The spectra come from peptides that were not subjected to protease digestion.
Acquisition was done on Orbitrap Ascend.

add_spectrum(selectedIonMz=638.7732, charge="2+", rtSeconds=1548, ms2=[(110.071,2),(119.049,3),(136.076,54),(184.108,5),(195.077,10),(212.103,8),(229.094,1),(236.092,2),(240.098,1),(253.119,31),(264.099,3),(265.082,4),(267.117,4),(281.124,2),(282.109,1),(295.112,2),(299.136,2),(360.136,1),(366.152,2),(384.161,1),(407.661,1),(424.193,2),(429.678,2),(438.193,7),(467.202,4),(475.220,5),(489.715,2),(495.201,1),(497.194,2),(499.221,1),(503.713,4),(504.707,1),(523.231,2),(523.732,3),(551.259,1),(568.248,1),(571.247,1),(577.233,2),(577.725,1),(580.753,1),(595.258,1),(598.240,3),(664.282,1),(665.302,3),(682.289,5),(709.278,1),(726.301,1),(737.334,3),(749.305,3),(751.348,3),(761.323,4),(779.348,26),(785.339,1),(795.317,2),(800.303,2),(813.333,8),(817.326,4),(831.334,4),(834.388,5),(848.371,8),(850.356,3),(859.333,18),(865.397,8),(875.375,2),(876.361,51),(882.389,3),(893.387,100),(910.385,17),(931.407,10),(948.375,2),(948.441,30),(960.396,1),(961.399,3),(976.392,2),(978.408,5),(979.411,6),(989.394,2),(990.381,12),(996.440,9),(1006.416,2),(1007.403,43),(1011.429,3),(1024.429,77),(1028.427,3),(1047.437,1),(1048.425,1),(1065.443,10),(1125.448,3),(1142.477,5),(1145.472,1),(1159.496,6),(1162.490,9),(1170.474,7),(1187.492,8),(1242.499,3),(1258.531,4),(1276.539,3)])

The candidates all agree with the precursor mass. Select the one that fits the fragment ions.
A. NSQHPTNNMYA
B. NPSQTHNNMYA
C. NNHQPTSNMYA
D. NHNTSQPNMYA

The peptide is NPSQTHNNMYA (B). Number of matched b and y ions: 9 for A, 15 for B, 9 for C and 11 for D.

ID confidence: 99%
Marked peaks: immonium H 110.071 | immonium Y 136.076 | a2 184.108 | b2-NH3 195.077 | b2 212.103 | internal-NN 229.094 | y2 253.119 | internal-MY-CO 267.117 | b3-H2O 281.124 | b3-NH3 282.109 | internal-MY 295.112 | b3 299.136 | internal-NNM 360.136 | internal-HNN 366.152 | y3 384.161 | b8-H2O(2+) 438.193 | internal-THNN 467.202 | y8(2+) 489.715 | internal-HNNM 497.194 | b9-H2O(2+) 503.713 | internal-PSQTH 551.259 | b6 665.302 | y6 749.305 | a7 751.348 | b7 779.348 | y7 850.356 | a8 865.397 | b8-H2O 875.375 | b8-NH3 876.361 | b8 893.387 | y8-H2O 960.396 | y8 978.408 | a9 996.440 | b9-H2O 1006.416 | b9-NH3 1007.403 | b9 1024.429 | y9-H2O 1047.437 | y9-NH3 1048.425 | y9 1065.443 | y10-NH3 1145.472 | a10 1159.496 | y10 1162.490 | b10-NH3 1170.474 | b10 1187.492 | prec 1276.539